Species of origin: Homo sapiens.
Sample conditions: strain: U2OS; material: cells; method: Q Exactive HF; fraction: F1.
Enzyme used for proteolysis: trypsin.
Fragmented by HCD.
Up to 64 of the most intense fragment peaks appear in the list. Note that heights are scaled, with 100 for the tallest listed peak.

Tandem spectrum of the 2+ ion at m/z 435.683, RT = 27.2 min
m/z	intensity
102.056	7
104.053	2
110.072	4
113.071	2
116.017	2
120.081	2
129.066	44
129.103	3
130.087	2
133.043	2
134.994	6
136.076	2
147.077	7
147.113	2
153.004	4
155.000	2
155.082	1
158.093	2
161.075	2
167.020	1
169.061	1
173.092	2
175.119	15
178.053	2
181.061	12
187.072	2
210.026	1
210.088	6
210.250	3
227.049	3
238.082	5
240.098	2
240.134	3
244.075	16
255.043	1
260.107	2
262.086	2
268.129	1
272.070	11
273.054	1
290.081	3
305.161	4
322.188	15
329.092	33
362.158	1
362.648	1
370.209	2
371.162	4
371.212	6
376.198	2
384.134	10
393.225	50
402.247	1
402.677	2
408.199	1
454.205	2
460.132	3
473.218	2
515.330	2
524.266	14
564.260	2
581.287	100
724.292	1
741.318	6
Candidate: EC(+57.02)GMAFR
Confidence: confident
Modifications: carbamidomethylation on C2 | Calculated monoisotopic mass: 869.3524 Da | Intensity explained: 62% | Precursor neutral mass: 869.351 Da | Residues the ladder does not order: none
What each peak is:
y5: 581.287
y3: 393.225
b3-18: 329.092
y2: 322.188
y1: 175.119
y4: 524.266
b2-18: 272.070
a1: 102.056
y6: 741.318
y6^2: 371.162
y2-17: 305.161
b2: 290.081
b4-18: 460.132
y1-17: 158.093
y3-17: 376.198
immonium C(cam): 133.043
immonium M: 104.053
a2: 262.086
immonium F: 120.081
int GMA: 260.107
y5-17: 564.260
y6-17^2: 362.648
y6-17: 724.292